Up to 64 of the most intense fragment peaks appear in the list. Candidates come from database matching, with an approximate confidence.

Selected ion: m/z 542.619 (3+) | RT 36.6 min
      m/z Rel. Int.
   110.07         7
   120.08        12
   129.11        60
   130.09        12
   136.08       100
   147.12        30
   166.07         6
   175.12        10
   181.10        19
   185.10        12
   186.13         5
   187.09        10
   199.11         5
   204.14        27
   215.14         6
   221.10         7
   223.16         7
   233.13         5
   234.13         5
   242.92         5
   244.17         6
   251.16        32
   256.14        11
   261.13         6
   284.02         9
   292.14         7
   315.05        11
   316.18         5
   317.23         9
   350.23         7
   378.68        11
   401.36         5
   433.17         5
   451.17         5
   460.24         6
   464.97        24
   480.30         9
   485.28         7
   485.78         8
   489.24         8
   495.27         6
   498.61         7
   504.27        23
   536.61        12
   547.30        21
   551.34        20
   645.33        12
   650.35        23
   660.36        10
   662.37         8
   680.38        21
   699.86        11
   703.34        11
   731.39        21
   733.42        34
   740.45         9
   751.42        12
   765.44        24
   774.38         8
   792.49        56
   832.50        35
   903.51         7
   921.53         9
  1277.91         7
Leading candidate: (+43.01)-LTKMKETAEAYLGK
Probability: 60%
Neutral mass: 1624.835 Da
What each peak is: 536.61 prec-18(3+)

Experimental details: Species of origin: Homo sapiens. Fragmentation was done with HCD.